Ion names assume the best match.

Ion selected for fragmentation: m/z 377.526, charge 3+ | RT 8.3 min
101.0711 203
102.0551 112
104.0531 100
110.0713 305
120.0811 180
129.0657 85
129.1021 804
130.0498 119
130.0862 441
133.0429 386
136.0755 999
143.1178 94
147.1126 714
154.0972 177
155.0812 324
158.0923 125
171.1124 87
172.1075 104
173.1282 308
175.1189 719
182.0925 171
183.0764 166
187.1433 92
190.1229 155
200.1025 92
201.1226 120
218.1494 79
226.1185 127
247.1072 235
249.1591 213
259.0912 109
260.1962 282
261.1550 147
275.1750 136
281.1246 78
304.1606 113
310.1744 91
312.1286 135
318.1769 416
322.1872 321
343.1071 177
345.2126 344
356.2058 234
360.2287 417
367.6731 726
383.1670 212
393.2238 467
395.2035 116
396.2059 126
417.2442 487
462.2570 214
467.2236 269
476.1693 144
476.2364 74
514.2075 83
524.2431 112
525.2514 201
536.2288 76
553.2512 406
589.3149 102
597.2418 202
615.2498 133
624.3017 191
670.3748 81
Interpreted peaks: y(1) +K = 147.1126; y(2) +N = 261.1550; y(3) +G = 318.1769; y(4) +V = 417.2442; b(3) +SSH = 312.1286; b(4) +A = 383.1670; b(5) +M = 514.2075; b(6) +T = 615.2498; y(1)-H2O = 129.1021; y(1)-NH3 = 130.0862; b(6)-H2O = 597.2418; Imm-M = 104.0531; Imm-H = 110.0713
Possible peptides:
- SSHAMTVVGNK, 0.99
Monoisotopic mass: 1129.5550 Da
Observed mass: 1129.556 Da
Stretches of unproven order: S1-H3

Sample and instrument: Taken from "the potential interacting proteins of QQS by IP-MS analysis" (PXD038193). Species sampled: Arabidopsis thaliana. Conditions of this sample: material: anthers; time: flower stage 12-15; genotype: QQS overexpression (35S:QQS-Flag); extract: anti-FLAG immunoprecipitation. Digestion was done with trypsin. Instrument: LTQ; fragmentation: HCD.